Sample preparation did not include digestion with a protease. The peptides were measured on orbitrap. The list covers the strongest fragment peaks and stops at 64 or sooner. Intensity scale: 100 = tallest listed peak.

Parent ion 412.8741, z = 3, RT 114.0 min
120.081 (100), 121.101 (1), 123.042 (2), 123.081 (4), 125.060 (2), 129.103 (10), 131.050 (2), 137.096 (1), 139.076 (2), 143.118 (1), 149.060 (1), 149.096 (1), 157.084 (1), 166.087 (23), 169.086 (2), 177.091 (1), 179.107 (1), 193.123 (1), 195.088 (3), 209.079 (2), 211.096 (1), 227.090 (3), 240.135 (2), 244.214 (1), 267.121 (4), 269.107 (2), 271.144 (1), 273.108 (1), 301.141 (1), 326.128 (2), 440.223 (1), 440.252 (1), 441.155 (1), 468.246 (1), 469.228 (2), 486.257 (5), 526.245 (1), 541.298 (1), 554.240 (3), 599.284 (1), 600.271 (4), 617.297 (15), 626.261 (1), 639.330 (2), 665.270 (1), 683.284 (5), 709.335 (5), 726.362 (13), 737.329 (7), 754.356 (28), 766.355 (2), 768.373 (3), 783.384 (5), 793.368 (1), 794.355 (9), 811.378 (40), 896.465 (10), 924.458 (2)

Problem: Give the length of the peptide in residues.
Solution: Number of residues: 10.

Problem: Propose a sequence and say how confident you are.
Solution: KELDMHGIFF
Assignment confidence: very high

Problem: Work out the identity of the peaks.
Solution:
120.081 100 imm F
121.101 1 none
123.042 2 none
123.081 4 none
125.060 2 none
129.103 10 none
131.050 2 none
137.096 1 none
139.076 2 none
143.118 1 none
149.060 1 none
149.096 1 none
157.084 1 none
166.087 23 y1
169.086 2 none
177.091 1 none
179.107 1 none
193.123 1 none
195.088 3 int(HG)
209.079 2 none
211.096 1 none
227.090 3 none
240.135 2 b2-18
244.214 1 none
267.121 4 none
269.107 2 int(MH)
271.144 1 none
273.108 1 none
301.141 1 none
326.128 2 int(MHG)
440.223 1 none
440.252 1 none
441.155 1 int(DMHG)
468.246 1 b4-18
469.228 2 b4-17
486.257 5 b4
526.245 1 none
541.298 1 none
554.240 3 none
599.284 1 b5-18
600.271 4 b5-17
617.297 15 b5
626.261 1 none
639.330 2 none
665.270 1 none
683.284 5 none
709.335 5 none
726.362 13 a6
737.329 7 b6-17
754.356 28 b6
766.355 2 none
768.373 3 none
783.384 5 a7
793.368 1 b7-18
794.355 9 b7-17
811.378 40 b7
896.465 10 a8
924.458 2 b8